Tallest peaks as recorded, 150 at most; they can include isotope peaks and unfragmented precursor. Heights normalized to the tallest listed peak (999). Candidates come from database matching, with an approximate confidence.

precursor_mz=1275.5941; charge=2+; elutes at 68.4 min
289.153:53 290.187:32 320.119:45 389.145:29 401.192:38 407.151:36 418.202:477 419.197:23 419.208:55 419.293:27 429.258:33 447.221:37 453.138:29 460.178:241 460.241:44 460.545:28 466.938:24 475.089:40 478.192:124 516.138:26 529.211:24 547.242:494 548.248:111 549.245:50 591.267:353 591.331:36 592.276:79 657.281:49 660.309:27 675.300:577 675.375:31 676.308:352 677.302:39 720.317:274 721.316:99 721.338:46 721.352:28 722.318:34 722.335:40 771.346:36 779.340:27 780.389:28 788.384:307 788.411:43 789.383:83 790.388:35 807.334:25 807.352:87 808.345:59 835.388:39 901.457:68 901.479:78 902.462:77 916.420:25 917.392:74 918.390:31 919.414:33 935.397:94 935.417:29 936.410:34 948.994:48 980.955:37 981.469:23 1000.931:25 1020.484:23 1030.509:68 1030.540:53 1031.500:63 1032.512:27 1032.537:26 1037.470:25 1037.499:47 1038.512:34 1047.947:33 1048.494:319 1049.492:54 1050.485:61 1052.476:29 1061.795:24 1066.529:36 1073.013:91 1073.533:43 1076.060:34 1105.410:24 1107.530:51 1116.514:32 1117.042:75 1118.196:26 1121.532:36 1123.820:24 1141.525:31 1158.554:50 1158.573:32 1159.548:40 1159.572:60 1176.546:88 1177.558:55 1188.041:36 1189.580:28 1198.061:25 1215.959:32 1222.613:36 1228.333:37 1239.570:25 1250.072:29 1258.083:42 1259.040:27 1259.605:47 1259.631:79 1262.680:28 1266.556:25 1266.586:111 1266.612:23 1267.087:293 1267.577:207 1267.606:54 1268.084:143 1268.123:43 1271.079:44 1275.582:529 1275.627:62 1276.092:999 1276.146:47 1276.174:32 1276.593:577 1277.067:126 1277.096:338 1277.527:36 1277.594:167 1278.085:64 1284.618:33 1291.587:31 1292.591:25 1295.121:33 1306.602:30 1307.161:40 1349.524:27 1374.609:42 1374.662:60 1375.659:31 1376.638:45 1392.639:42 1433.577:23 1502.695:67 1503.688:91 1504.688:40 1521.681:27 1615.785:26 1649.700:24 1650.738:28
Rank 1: (cam)-DFSALESQLQDTQELLQEENR, 0.90
Modified residues: carbamidomethylation on the N-terminus | Monoisotopic mass: 2549.1882 Da | Precursor error: -5.7 ppm | Backbone bonds with an ion: 18 of 20 | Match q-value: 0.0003 | Protein: Myosin-9 (MYH9, P35579) | Location: 1302-1322
Marked peaks:
* 418.202 = y3
* 547.242 = y4
* 675.300 = y5
* 788.384 = y6
* 901.479 = y7
* 1030.509 = y8
* 1158.573 = y9
* 1259.631 = y10
* 1374.662 = y11
* 1502.695 = y12
* 1615.785 = y13
* 1189.580 = y20²⁺
* 320.119 = b2
* 407.151 = b3
* 478.192 = b4
* 591.267 = b5
* 720.317 = b6
* 807.352 = b7
* 935.417 = b8
* 1048.494 = b9
* 1176.546 = b10
* 1291.587 = b11
* 1392.639 = b12
* 1649.700 = b14
* 657.281 = y5-H2O
* 771.346 = y6-NH3
* 1141.525 = y9-NH3
* 1107.530 = y19-NH3²⁺
* 389.145 = b3-H2O
* 460.178 = b4-H2O
* 917.392 = b8-H2O
* 1158.554 = b10-H2O
* 1374.609 = b12-H2O
* 1503.688 = b13-NH3
* 1266.586 = p-H2O²⁺
* 1267.087 = p-NH3²⁺
* 419.208 = y3+i
* 548.248 = y4+i
* 676.308 = y5+i
* 721.316 = b6+i
* 722.318 = b6+2i
* 789.383 = y6+i
* 790.388 = y6+2i
* 918.390 = b8-H2O+i
* 1049.492 = b9+i
* 1159.548 = b10-H2O+i
* 1177.558 = b10+i
* 1292.591 = b11+i
* 1375.659 = y11+i
* 1504.688 = b13-NH3+i

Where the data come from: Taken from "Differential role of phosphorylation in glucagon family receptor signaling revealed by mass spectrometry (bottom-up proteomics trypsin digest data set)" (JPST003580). Organism: Homo sapiens. Peptides were produced with trypsin as the protease.